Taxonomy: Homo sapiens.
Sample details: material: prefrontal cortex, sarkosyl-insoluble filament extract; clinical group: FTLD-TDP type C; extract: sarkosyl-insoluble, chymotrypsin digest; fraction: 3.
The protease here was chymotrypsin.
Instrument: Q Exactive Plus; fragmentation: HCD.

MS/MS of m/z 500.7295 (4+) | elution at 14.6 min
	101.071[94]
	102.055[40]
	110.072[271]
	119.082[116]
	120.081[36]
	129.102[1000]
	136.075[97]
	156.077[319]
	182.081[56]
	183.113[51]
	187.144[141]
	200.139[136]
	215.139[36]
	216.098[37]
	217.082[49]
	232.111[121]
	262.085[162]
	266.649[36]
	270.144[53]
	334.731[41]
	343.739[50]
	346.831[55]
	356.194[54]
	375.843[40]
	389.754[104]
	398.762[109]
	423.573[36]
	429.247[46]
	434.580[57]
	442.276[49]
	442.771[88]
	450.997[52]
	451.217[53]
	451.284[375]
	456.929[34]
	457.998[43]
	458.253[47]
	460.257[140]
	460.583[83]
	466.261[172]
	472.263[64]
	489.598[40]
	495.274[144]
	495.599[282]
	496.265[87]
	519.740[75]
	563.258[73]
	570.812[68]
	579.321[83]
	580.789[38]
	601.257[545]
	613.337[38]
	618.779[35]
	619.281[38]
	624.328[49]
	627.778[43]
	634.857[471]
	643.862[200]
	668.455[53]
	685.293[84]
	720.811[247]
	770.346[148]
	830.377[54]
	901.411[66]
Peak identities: 102.055 (imm(E)) | 110.072 (imm(H)) | 156.077 (y1) | 183.113 (b2-17) | 200.139 (b2) | 346.831 (y9^3) | 356.194 (y3) | 375.843 (y10^3) | 451.217 (y8^2) | 519.740 (y9^2) | 563.258 (y10^2) | 613.337 (y5) | 618.779 (y11-18^2) | 619.281 (y11-18^2+i) | 627.778 (y11^2) | 685.293 (y12^2) | 720.811 (y13^2) | 770.346 (y14^2) | 830.377 (y7) | 901.411 (y8)
Likeliest peptide: AKTC[Carbamidomethyl]VADESHAGC[Carbamidomethyl]EKSLH
Assignment confidence: near certain
Could also be: none close
Chemical formula: C80H130N26O30S2
Calculated monoisotopic mass: 1998.8888 Da
Matched intensity: 25%
Neutral mass: 1998.889 Da
Order taken from the database: A1-K2, T3-C4, G12-C13, E14-K15, S16-L17